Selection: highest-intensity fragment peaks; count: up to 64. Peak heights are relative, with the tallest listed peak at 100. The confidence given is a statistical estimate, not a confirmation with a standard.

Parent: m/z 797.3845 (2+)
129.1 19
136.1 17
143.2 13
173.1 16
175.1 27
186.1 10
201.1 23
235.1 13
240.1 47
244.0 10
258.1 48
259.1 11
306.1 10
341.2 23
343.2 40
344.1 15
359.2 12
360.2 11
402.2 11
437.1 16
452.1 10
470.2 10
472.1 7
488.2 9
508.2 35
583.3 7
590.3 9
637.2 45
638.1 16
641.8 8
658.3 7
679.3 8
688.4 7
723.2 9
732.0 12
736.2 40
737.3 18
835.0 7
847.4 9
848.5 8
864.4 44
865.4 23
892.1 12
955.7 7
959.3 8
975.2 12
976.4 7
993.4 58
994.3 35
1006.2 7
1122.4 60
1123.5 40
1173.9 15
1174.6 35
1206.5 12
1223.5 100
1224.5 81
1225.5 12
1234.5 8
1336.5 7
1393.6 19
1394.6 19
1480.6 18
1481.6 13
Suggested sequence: ISGLTEEQVEAMMR (prob. 0.99)
Modified residues: none
Calculated mass: 1592.7538 Da
Precursor error: +0.4 ppm
Share of listed intensity explained: 73%
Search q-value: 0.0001
Interpreted peaks:
a2: 173.1
y1: 175.1
b2: 201.1
b3-H2O: 240.1
b3: 258.1
y2: 306.1
a4: 343.2
y3: 437.1
b5: 472.1
y8-H2O++: 488.2
y4: 508.2
b6-H2O: 583.3
y5: 637.2
y5 13C: 638.1
y12-H2O++: 688.4
y13-H2O++: 732.0
y6: 736.2
y6 13C: 737.3
y7-NH3: 847.4
y7: 864.4
y7 13C: 865.4
y8: 993.4
y8 13C: 994.3
y9: 1122.4
y9 13C: 1123.5
y10-NH3: 1206.5
y10: 1223.5
y10 13C: 1224.5
y11: 1336.5
y12: 1393.6
y12 13C: 1394.6
y13: 1480.6
y13 13C: 1481.6

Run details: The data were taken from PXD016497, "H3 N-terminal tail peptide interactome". Organism: Xenopus laevis. Recorded for this sample: material: egg extract; extract: biotinylated H3.3 N-terminal tail peptide pull-down, streptavidin beads. The proteins underwent trypsin digestion. Instrument: Orbitrap Fusion; fragmentation: HCD. Low-resolution MS/MS; allow 0.5 m/z on fragment masses.